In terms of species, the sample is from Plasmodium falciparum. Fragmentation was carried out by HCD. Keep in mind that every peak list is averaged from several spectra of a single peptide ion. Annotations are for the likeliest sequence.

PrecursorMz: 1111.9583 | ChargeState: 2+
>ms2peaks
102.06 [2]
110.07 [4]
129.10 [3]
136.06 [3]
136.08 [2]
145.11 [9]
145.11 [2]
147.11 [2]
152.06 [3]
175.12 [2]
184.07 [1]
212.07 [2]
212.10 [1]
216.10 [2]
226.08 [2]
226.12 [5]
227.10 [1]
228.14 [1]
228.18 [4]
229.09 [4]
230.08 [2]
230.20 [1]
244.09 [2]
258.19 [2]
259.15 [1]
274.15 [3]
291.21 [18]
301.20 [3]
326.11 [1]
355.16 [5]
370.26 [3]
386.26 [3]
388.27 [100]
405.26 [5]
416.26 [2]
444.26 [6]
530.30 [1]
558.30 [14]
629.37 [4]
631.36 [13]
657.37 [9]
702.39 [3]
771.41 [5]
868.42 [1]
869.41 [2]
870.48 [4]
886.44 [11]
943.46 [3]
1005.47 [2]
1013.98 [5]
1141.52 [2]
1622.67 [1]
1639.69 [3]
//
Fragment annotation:
ion	m/z
Imm-E	102.06
intact tag	145.11
EN-CO internal	216.10
EN-H2O internal	226.08
ND internal	230.08
a1	230.20
EN internal	244.09
b1	258.19
y1	291.21
y2-H2O	370.26
y2	388.27
a3	416.26
b3	444.26
a4	530.30
b4	558.30
a5	629.37
b5	657.37
b6	771.41
b7-H2O	868.42
b7-NH3	869.41
b7	886.44
b8	943.46
Best candidate: (+144.10)-LGENVNDGAS(+79.97)ENS(+79.97)EDPK(+144.10)
Assignment confidence: confident
Calculated mass: 2221.9021 Da; Backbone bonds with an ion: 9 of 16; Order not fixed by the main ion series: G2-E3, A9-D15